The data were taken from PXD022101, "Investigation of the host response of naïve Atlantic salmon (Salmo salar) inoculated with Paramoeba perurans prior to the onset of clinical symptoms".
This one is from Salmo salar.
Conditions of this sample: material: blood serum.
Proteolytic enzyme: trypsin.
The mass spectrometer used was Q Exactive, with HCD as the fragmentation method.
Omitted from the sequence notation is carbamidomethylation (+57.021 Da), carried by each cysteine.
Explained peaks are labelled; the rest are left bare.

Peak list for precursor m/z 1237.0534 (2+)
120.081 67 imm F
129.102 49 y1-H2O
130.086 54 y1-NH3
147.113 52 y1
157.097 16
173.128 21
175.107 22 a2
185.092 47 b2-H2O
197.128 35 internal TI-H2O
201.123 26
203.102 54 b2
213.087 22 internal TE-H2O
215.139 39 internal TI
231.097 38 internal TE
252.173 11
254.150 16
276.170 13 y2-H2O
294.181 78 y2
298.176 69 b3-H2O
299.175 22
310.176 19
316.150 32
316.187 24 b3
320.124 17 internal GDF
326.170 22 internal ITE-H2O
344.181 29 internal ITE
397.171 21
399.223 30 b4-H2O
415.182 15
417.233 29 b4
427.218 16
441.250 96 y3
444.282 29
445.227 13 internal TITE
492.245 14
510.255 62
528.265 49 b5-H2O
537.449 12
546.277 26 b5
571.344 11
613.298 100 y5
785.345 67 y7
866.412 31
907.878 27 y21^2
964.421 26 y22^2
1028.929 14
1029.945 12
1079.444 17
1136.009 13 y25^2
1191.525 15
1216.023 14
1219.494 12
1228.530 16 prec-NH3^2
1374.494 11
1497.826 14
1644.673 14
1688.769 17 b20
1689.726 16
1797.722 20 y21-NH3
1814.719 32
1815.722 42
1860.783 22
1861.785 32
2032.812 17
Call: TTITELGGGGGGGGGGMRGDGDGDFFK
Confidence in the match: strong, 90%
Mods: none; Chemical formula: C102H157N31O39S; Bond coverage: 10 of 26; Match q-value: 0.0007; Species: Salmo salar; Residues the ladder does not order: G7-D20, G21-D22, G23-D24